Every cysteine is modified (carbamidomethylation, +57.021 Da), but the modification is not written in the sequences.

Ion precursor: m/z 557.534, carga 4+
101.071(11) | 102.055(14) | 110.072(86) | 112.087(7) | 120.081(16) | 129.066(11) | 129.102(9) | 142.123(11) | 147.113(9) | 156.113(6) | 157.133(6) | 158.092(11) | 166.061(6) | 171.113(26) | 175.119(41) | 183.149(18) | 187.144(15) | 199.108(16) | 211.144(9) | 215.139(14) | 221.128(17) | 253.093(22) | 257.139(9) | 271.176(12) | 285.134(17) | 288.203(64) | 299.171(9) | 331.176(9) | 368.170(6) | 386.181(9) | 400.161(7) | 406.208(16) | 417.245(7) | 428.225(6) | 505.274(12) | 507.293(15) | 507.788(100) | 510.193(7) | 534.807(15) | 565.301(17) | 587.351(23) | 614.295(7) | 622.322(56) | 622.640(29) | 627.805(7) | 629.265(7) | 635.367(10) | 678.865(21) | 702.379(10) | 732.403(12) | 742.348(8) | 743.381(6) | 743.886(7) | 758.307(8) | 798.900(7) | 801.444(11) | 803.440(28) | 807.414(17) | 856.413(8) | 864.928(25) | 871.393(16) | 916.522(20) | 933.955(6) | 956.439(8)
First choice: ITFHDQEINDGRVDAVELR
Confidence in the match: 99%
Alternative assignments: none
Intensity explained: 72%; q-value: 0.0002
Fragment ions: 101.071 = Q immonium; 102.055 = E immonium; 110.072 = H immonium; 112.087 = R-17 immonium; 120.081 = F immonium; 158.092 = y1-17; 171.113 = int AV; 175.119 = y1; 187.144 = a2; 215.139 = b2; 253.093 = int HD; 257.139 = int FH-28; 271.176 = y2-17; 285.134 = int FH; 288.203 = y2; 368.170 = int TFH-18; 386.181 = int TFH; 400.161 = int FHD; 417.245 = y3; 428.225 = int DGRV; 507.788 = y9(2+); 510.193 = int HDQE; 565.301 = y10(2+); 587.351 = y5; 614.295 = b5; 622.322 = y11(2+); 622.640 = y16(3+); 678.865 = y12(2+); 702.379 = y6; 742.348 = b6; 743.381 = y13(2+); 743.886 = y13(2+) isotope; 798.900 = y14-17(2+); 801.444 = y7; 807.414 = y14(2+); 856.413 = b15(2+); 864.928 = y15(2+); 871.393 = b7

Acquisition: The sample under study is from Synechococcus elongatus PCC 7942 = FACHB-805. The study examines how thylakoid membranes and photosynthetic complexes are formed in the cyanobacterium Synechococcus elongatus PCC 7942. Thylakoid biogenesis was modulated by light: cultures were grown 14 days under growth light or high light, then the high-light culture was moved to low light for 5 days. Thylakoid membrane proteomes were compared across these stages by label-free quantification. Conditions of this sample: strain: PCC 7942; material: isolated thylakoid membranes; genotype: wild type; medium: BG11; treatment: growth light (40 µmol photons m-2 s-1); time: 14 days. Proteolytic enzyme: trypsin. What were the spectra measured on? Q Exactive.